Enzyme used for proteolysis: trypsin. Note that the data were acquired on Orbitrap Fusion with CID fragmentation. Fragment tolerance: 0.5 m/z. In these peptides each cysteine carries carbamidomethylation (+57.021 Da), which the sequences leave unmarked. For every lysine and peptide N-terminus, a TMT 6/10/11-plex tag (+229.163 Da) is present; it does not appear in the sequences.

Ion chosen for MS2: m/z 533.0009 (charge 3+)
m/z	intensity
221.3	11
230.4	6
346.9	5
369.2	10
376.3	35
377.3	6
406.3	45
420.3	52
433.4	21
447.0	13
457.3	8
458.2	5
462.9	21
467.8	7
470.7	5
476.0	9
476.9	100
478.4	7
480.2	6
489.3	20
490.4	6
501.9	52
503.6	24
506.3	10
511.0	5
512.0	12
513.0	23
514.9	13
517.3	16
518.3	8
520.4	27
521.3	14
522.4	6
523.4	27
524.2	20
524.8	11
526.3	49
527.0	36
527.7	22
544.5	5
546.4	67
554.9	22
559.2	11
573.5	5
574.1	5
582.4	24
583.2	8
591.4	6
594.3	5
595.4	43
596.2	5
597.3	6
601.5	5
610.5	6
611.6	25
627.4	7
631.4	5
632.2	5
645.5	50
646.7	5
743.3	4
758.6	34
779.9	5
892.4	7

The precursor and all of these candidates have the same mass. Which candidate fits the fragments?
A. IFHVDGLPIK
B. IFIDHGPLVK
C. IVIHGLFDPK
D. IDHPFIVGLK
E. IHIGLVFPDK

D - IDHPFIVGLK.

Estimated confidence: 99%
Peak identities: 346.9 is b_4(2+) | 376.3 is y_1 | 377.3 is y_1 iso1 | 420.3 is b_5(2+) | 467.8 is b_6-H2O(2+) | 476.9 is b_6(2+) | 489.3 is y_2 | 490.4 is y_2 iso1 | 501.9 is y_7(2+) | 526.3 is b_7(2+) | 546.4 is y_3 | 554.9 is b_8(2+) | 595.4 is b_3 | 596.2 is b_3 iso1 | 611.6 is b_9(2+) | 645.5 is y_4 | 646.7 is y_4 iso1 | 758.6 is y_5